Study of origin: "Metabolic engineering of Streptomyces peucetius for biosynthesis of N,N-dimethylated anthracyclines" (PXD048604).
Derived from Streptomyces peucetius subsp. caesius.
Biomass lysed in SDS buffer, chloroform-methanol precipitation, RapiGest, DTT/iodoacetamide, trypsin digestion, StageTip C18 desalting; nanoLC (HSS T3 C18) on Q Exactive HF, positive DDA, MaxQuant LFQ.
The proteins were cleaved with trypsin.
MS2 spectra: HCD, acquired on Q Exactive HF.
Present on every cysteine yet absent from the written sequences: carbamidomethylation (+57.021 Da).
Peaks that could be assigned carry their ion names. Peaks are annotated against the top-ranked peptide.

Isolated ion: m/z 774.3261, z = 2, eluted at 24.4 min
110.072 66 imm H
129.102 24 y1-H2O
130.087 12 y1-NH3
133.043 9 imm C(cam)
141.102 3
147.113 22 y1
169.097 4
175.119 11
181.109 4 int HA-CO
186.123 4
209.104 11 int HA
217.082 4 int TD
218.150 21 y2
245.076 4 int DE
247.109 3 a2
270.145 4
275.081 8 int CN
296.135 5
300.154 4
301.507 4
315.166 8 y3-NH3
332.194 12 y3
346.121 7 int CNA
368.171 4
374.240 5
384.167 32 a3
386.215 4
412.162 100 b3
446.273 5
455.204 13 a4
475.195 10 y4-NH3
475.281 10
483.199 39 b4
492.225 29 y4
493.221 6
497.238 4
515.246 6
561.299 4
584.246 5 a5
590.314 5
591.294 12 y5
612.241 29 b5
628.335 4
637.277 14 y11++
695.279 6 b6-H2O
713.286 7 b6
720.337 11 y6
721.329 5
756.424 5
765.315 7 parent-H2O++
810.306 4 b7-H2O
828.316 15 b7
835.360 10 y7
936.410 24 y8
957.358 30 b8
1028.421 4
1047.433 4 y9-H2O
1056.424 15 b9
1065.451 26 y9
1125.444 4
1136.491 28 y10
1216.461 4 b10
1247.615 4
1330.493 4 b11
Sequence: (pyro)-QYHAETDEVCNAK (99%)
Calculated mass: 1546.6358 Da; Precursor mass error: +1.2 ppm; Intensity explained: 86%; Bonds covered: 11 of 12; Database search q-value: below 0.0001; Measured neutral mass: 1546.638 Da